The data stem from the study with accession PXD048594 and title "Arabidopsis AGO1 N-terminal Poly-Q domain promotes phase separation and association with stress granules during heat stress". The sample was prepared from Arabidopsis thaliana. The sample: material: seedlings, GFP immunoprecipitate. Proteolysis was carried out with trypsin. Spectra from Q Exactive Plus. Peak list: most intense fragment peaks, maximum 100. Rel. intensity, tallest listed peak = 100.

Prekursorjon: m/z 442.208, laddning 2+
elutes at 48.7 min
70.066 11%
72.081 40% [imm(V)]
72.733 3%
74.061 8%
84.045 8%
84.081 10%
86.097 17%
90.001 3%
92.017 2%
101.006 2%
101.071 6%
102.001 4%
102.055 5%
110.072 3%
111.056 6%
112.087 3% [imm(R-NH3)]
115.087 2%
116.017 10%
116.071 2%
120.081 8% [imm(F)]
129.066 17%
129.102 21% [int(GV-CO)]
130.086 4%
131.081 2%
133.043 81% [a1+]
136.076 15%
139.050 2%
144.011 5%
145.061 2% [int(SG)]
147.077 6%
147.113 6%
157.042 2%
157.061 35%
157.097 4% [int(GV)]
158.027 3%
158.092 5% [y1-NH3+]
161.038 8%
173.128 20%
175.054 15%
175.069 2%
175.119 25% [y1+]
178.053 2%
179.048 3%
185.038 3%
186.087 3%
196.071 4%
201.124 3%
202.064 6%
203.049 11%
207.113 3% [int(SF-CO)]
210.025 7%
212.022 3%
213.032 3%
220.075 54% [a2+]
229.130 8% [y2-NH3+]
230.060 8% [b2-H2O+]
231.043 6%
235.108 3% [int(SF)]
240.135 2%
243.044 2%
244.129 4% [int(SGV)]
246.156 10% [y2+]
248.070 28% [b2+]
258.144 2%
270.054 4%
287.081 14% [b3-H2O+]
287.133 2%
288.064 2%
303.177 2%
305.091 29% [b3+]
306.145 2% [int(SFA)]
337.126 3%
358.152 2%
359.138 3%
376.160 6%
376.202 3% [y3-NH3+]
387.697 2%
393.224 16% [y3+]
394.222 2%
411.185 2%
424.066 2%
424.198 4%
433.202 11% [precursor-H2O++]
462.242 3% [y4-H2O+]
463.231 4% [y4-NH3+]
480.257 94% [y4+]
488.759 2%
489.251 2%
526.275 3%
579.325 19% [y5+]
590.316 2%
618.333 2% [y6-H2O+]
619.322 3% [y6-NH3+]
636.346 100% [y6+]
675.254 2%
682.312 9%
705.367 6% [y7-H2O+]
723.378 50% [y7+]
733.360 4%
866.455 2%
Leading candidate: C(+57.02)SGVSFAR
Match confidence: secure
Mods: carbamidomethylation on C1 | Theoretical neutral mass: 882.4018 Da | Backbone bonds with an ion: 7 of 7 | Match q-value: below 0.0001 | Measured neutral mass: 882.401 Da | Residues the ladder does not order: none